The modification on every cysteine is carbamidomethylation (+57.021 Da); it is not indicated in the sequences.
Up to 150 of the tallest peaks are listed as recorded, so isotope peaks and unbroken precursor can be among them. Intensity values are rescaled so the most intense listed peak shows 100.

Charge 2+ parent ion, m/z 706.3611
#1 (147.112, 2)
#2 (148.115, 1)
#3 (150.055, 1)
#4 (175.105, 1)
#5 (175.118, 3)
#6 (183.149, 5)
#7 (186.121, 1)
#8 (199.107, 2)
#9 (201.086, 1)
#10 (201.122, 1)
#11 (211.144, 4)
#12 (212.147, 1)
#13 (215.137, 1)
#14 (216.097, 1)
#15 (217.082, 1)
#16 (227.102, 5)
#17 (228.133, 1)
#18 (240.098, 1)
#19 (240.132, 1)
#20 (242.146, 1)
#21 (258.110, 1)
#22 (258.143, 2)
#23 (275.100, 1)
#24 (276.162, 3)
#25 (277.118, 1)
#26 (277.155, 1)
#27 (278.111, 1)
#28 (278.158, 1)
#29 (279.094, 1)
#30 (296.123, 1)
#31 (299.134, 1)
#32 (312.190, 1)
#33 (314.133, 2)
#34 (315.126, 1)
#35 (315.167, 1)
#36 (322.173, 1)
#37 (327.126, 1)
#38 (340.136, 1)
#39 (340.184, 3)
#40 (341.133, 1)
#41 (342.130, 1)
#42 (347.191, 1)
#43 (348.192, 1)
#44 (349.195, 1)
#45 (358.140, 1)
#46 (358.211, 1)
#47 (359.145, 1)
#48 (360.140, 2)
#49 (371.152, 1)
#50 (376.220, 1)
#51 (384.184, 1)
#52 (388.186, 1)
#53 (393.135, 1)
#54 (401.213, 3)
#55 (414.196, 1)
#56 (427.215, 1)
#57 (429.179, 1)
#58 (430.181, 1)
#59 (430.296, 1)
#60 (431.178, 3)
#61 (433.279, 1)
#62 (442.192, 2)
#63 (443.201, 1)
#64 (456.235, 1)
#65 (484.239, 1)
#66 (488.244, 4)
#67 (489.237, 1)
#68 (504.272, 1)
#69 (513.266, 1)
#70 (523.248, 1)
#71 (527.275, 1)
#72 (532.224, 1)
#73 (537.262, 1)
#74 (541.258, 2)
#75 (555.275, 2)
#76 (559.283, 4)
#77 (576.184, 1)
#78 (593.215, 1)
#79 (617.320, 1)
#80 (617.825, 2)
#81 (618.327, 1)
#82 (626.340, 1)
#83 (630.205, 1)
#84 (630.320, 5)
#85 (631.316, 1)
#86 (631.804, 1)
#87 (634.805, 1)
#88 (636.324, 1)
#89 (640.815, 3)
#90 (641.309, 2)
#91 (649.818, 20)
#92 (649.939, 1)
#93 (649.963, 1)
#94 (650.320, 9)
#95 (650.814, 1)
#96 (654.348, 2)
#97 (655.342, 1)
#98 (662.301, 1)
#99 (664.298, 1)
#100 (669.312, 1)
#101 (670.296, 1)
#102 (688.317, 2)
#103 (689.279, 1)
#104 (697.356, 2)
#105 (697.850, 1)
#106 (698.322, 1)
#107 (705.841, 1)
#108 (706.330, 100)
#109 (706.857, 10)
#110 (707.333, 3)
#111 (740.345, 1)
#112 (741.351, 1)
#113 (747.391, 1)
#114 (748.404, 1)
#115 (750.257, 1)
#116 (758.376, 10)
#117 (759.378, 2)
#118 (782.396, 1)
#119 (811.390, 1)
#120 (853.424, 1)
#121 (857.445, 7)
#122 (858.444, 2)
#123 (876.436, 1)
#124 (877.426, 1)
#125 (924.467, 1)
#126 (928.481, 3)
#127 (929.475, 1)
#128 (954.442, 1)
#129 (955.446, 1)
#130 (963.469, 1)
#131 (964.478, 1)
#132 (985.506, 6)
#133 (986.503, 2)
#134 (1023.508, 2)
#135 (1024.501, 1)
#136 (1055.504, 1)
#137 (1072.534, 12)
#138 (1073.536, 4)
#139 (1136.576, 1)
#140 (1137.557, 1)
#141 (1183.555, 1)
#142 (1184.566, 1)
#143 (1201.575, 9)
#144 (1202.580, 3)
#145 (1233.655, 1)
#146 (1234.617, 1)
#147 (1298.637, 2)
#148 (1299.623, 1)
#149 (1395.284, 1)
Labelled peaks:
175.118	y1 +R
401.213	y3 +PE
488.244	y4 +S
559.283	y5 +A
630.320	y6 +A
758.376	y7 +Q
857.445	y8 +V
928.481	y9 +A
985.506	y10 +G
1072.534	y11 +S
1201.575	y12 +E
1298.637	y13 +P
649.818	y13 2+
211.144	b2 +LP
340.184	b3 +E
427.215	b4 +S
484.239	b5 +G
555.275	b6 +A
654.348	b7 +V
782.396	b8 +Q
924.467	b10 +AA
384.184	y3-NH3
456.235	y9-NH3 2+
1055.504	y11-NH3
1183.555	y12-H2O
640.815	y13-H2O 2+
641.309	y13-NH3 2+
322.173	b3-H2O
537.262	b6-H2O
183.149	a2
312.190	a3
697.356	parent-H2O 2+
199.107	int. PE-CO
216.097	int. SGA
217.082	int. ES
227.102	int. PE
228.133	int. VQ
296.123	int. PES-H2O
314.133	int. PES
315.167	int. SGAV
371.152	int. PESG
442.192	int. PESGA
541.258	int. PESGAV
212.147	b2 iso1
650.320	y13 2+ iso1
759.378	y7 iso1
858.444	y8 iso1
986.503	y10 iso1
1073.536	y11 iso1
1202.580	y12 iso1
Sequence: LPESGAVQAASPER 0.99
Mods: none
Precursor error: -1.9 ppm
Backbone bonds with an ion: 12 of 13
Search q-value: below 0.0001
Protein: Threonylcarbamoyl-AMP synthase (A0A8C2M5K8)
Precursor neutral mass: 1410.708 Da
Residues whose order the peaks leave open: P12-E13

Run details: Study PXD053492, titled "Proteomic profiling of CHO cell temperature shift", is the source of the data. The analysed material came from Cricetulus griseus. Experimental condition: strain: CHO-K1 (monoclonal antibody producing); material: cells; medium: SFM-II; treatment: temperature shift to 31 °C. Proteolysis: trypsin. Spectra were recorded on Orbitrap Eclipse using HCD fragmentation.